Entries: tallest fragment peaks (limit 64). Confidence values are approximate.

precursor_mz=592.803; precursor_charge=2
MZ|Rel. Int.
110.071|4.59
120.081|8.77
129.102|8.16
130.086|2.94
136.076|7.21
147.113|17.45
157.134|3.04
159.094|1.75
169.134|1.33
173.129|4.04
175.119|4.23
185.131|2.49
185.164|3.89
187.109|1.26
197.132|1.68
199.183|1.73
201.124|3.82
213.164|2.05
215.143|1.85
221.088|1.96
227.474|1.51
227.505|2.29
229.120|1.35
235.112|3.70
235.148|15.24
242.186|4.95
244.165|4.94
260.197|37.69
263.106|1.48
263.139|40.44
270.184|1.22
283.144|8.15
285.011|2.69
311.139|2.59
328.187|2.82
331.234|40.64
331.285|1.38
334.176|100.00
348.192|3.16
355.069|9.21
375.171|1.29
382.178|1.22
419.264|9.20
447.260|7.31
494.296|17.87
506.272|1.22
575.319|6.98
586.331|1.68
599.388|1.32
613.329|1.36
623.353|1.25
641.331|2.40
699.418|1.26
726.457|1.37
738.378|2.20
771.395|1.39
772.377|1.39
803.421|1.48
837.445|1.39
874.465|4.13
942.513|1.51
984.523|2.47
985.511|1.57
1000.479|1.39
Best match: FYALDPSFPK (prob. 0.90)
PTMs: none | Share of listed intensity explained: 17% | From protein: tRNA (cytosine(34)-C(5))-methyltransferase (NSUN2, A0AAA9SZ98) | Species: Bos taurus
Identified fragments: 120.081 = immonium F, 129.102 = y1-H2O+, 130.086 = y1-NH3+, 136.076 = immonium Y, 147.113 = y1+, 244.165 = y2+, 283.144 = a2+, 311.139 = b2+, 382.178 = b3+, 575.319 = y5+, 803.421 = y7+, 874.465 = y8+

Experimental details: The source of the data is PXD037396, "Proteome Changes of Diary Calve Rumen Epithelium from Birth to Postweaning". Species: Bos taurus. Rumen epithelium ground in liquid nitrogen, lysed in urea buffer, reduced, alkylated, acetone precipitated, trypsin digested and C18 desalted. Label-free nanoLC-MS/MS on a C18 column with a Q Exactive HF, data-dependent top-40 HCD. Recorded for this sample: strain: Holstein; material: rumen epithelium. Proteins were digested with trypsin. Spectra were acquired by HCD fragmentation; the instrument was Q Exactive HF.